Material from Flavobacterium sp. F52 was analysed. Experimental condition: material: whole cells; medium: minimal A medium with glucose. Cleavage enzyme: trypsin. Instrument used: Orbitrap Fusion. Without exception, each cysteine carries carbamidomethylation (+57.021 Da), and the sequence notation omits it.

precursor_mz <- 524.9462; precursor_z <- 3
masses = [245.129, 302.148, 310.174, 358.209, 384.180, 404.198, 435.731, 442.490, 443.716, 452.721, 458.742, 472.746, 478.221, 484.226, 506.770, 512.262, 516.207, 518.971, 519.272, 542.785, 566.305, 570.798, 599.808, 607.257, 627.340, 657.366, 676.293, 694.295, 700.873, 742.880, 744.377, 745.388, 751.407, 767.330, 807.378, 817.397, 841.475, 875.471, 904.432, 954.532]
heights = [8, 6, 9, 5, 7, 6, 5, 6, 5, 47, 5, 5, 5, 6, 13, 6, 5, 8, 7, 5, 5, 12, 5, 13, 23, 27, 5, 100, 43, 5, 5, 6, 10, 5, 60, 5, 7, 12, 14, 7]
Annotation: y2 +YK 310.174, y5 +PLH 657.366, y7 +AF 875.471, y8 2+ +H 506.770, y10 2+ +GA 570.798, y11 2+ +L 627.340, y12 2+ +F 700.873, y13 2+ +T 751.407, b9 2+ 458.742, y13-NH3 2+ 742.880, b3-H2O 302.148, parent-NH3 3+ 519.272, internal FPL 358.209
Potential peptides:
- ATFLGAHAFPLHYK [almost certain]
Modified residues: none
Elemental formula: C77H109N19O17
Precursor error: -5.2 ppm
Matched intensity: 33%
Bonds covered: 8 of 13
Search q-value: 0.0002
Protein match: Imidazolonepropionase (hutI, A0A444W5F6)
Position in protein: 177-190